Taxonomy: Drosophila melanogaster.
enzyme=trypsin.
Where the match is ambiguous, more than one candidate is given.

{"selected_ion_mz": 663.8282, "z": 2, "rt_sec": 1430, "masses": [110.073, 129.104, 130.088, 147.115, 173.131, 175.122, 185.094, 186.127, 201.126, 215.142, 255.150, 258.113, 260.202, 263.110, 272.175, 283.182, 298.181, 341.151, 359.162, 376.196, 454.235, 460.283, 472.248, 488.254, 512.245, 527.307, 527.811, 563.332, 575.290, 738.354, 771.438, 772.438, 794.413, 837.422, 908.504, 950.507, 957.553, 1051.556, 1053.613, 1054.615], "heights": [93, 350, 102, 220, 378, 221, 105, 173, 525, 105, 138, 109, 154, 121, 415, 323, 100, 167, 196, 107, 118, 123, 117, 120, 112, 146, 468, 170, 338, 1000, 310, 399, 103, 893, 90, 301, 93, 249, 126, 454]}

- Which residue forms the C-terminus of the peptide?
  Arginine, i.e. R.

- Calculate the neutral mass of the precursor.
  It is 1325.642 Da, since (m/z − 1.00728) × 2 gives that value.

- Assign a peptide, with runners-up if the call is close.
  SSTTLVYSSEPR
Confidence: almost certain

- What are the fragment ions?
  738.35 y6, 837.42 y7, 272.18 y2, 575.29 y5, 950.51 y8, 1051.56 y9, 175.12 y1, 359.16 b4-H2O, 255.15 y2-NH3, 488.25 y4, 472.25 b5-H2O, 258.11 b3-H2O